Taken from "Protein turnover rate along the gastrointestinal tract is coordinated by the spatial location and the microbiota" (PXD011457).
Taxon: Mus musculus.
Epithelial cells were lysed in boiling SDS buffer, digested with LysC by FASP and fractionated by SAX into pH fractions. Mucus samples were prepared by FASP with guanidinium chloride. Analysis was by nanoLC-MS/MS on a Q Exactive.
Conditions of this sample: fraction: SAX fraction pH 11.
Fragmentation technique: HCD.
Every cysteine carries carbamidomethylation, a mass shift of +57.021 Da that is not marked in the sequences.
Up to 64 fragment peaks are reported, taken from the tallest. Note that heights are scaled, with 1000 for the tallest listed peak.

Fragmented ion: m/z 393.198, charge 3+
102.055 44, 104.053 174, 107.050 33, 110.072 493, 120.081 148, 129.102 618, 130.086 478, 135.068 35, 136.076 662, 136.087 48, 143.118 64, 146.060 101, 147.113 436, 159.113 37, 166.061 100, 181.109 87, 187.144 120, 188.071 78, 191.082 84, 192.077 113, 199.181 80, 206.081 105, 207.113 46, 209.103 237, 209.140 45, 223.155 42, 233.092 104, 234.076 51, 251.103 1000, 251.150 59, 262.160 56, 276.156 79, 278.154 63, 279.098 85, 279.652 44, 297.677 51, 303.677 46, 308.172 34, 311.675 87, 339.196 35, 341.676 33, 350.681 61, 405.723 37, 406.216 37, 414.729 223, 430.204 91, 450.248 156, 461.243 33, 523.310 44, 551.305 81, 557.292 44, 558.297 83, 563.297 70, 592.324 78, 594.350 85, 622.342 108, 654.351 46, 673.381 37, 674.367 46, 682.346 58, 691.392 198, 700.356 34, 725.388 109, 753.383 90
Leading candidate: DYAHVRSAMK, confident, 99%
Mods: none; Chemical formula: C50H80N16O15S; Share of listed intensity explained: 63%; Cleavages seen: 6 of 9; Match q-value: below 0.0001; Protein: Unconventional myosin-VIIb (Myo7b, Q99MZ6); Position in protein: 297-306; Neutral mass: 1176.572 Da; Order taken from the database: D1-Y2, R6-A8
Annotation:
102.055 44 = ?, 104.053 174 = imm(M), 107.050 33 = ?, 110.072 493 = imm(H), 120.081 148 = ?, 129.102 618 = y1-H2O, 130.086 478 = y1-NH3, 135.068 35 = ?, 136.076 662 = imm(Y), 136.087 48 = ?, 143.118 64 = ?, 146.060 101 = ?, 147.113 436 = y1, 159.113 37 = ?, 166.061 100 = ?, 181.109 87 = int(AH-CO), 187.144 120 = ?, 188.071 78 = ?, 191.082 84 = ?, 192.077 113 = ?, 199.181 80 = ?, 206.081 105 = ?, 207.113 46 = ?, 209.103 237 = int(AH), 209.140 45 = ?, 223.155 42 = ?, 233.092 104 = ?, 234.076 51 = ?, 251.103 1000 = a2, 251.150 59 = ?, 262.160 56 = ?, 276.156 79 = ?, 278.154 63 = y2, 279.098 85 = b2, 279.652 44 = ?, 297.677 51 = ?, 303.677 46 = ?, 308.172 34 = int(AHV), 311.675 87 = ?, 339.196 35 = ?, 341.676 33 = ?, 350.681 61 = ?, 405.723 37 = y7-H2O^2+, 406.216 37 = y7-NH3^2+, 414.729 223 = y7^2+, 430.204 91 = ?, 450.248 156 = y8^2+, 461.243 33 = ?, 523.310 44 = ?, 551.305 81 = ?, 557.292 44 = ?, 558.297 83 = ?, 563.297 70 = ?, 592.324 78 = y5, 594.350 85 = ?, 622.342 108 = ?, 654.351 46 = ?, 673.381 37 = y6-H2O, 674.367 46 = y6-NH3, 682.346 58 = ?, 691.392 198 = y6, 700.356 34 = ?, 725.388 109 = ?, 753.383 90 = ?